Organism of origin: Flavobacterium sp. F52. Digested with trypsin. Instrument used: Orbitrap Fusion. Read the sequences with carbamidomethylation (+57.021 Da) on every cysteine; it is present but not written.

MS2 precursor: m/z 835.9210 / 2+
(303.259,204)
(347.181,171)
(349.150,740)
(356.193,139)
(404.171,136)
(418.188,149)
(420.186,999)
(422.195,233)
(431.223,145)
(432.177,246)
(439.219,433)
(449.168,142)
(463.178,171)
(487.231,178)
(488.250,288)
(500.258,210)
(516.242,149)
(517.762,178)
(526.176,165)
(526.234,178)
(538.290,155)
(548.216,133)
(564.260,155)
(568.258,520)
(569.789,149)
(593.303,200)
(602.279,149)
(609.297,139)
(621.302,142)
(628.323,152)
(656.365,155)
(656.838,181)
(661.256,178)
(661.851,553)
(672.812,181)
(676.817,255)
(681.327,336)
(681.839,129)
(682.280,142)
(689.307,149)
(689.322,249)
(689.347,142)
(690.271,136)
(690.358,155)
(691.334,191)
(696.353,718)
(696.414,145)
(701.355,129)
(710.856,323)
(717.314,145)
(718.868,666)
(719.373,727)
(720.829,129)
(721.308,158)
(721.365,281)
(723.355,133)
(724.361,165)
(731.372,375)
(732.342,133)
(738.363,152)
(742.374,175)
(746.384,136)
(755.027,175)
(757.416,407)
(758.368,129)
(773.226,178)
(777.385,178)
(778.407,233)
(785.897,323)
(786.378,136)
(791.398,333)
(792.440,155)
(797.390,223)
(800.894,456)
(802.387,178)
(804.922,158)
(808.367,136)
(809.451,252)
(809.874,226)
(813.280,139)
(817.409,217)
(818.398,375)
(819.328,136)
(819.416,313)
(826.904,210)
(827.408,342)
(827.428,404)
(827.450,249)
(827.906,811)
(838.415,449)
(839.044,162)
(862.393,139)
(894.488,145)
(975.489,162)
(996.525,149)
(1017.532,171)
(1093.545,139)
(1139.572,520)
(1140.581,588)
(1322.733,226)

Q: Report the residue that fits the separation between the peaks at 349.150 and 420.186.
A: A difference of 71.036 is observed; it matches alanine (A), residue mass 71.037.

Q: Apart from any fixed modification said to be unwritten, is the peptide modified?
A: Modifications to report: none.

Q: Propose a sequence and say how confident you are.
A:
1. AYNALSNQLKEEYK	almost certain

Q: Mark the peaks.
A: 349.150: b_3+; 356.193: internal-NQL; 420.186: b_4+; 422.195: y_3-NH3+; 439.219: y_3+; 516.242: b_5-NH3+; 517.762: y_8-NH3++; 568.258: y_4+; 569.789: y_9++; 661.851: y_11++; 672.812: b_12-NH3++; 681.327: b_12++; 696.353: y_5+; 717.314: b_7-NH3+; 718.868: y_12++; 719.373: y_12++ iso1; 791.398: y_13-H2O++; 809.451: y_6+; 826.904: precursor-H2O++; 827.408: precursor-NH3++; 862.393: b_8+; 975.489: b_9+